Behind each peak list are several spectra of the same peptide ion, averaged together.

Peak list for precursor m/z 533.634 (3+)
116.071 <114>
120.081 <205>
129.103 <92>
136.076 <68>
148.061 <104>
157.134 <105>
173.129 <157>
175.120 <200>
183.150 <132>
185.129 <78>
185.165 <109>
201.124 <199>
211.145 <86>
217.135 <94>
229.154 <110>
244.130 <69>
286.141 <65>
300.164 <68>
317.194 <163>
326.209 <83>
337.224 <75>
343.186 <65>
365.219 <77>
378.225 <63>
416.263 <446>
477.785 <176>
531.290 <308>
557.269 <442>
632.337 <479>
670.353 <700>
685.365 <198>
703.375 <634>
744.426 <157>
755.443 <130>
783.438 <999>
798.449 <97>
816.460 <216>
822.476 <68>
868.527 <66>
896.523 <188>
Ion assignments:
m/z 175.120: y(1) +R
m/z 317.194: y(3) +AA
m/z 416.263: y(4) +V
m/z 531.290: y(5) +D
m/z 632.337: y(6) +T
m/z 703.375: y(7) +A
m/z 816.460: y(8) +I
m/z 557.269: b(5)
m/z 670.353: b(6) +I
m/z 783.438: b(7) +L
m/z 896.523: b(8) +I
m/z 300.164: y(3)-NH3
m/z 685.365: y(7)-H2O
m/z 343.186: y(7)-H2O²⁺
m/z 798.449: y(8)-H2O
m/z 755.443: a(7)
m/z 868.527: a(8)
m/z 157.134: internal-IA-CO
m/z 185.129: internal-IA
m/z 286.141: internal-DVA
Peptide: DGRLDILIATDVAAR
Conf.: 99%
Mods: none
Formula: C68H119N21O23
Calculated monoisotopic mass: 1597.8788 Da
Matched intensity: 72%
Backbone bonds with an ion: 9 of 14
Species: Escherichia coli
Order taken from the database: D1-D5

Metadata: Taxonomy: Escherichia coli. The method of fragmentation was HCD.